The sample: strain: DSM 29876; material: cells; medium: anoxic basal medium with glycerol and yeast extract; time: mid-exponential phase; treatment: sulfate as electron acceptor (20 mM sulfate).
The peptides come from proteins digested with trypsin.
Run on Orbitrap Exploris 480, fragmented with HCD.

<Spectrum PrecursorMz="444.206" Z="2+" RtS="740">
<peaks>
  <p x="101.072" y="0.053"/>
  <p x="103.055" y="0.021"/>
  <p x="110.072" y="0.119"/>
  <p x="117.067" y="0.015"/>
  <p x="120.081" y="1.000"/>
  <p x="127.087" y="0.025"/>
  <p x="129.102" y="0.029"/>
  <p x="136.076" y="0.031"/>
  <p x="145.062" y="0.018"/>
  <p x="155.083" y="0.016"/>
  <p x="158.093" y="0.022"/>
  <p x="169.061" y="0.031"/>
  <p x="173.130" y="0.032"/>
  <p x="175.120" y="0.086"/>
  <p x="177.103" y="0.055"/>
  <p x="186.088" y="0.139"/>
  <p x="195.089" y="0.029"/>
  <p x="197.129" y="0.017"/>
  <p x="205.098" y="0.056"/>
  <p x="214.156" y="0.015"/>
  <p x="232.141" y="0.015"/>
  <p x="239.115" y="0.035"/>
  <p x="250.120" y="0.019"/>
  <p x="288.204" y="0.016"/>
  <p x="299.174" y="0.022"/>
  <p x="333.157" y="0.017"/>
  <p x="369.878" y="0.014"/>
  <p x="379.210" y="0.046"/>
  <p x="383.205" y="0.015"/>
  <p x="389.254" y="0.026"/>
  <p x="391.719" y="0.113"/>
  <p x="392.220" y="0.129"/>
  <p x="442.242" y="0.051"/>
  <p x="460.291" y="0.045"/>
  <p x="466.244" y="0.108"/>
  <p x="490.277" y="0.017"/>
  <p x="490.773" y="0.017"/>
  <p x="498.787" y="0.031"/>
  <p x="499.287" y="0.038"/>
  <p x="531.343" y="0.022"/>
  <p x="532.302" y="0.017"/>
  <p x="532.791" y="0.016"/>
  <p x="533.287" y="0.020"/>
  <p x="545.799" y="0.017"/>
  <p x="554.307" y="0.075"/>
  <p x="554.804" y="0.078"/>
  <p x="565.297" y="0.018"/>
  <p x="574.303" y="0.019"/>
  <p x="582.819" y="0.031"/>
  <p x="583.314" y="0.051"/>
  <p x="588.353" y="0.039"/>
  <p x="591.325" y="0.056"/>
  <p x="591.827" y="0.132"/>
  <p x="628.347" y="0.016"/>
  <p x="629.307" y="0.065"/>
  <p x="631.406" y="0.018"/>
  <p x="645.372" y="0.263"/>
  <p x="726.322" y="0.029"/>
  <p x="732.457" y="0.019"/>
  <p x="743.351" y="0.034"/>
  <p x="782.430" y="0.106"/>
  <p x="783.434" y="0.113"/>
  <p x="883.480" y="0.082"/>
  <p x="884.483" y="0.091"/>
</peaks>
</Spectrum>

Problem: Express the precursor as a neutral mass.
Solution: M = (m/z − 1.00728) × 2 = 886.397 Da.

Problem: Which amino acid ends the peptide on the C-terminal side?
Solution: It is arginine (R).

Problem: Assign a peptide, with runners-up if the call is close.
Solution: GSNYSFGR (high)

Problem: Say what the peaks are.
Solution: 120.08 Imm-F; 466.24 y4; 175.12 y1; 629.31 y5; 379.21 y3; 743.35 y6; 136.08 Imm-Y; 726.32 y6-NH3; 158.09 y1-NH3; 145.06 b2; 117.07 a2; 232.14 y2
Probably co-isolated: FGQLTHGQATIR (3+, m/z 443.58): 205.10 b2; 288.20 y2; 333.16 b3; 389.25 y3; 460.29 y4; 588.35 y5; 645.37 y6; 782.43 y7; 883.48 y8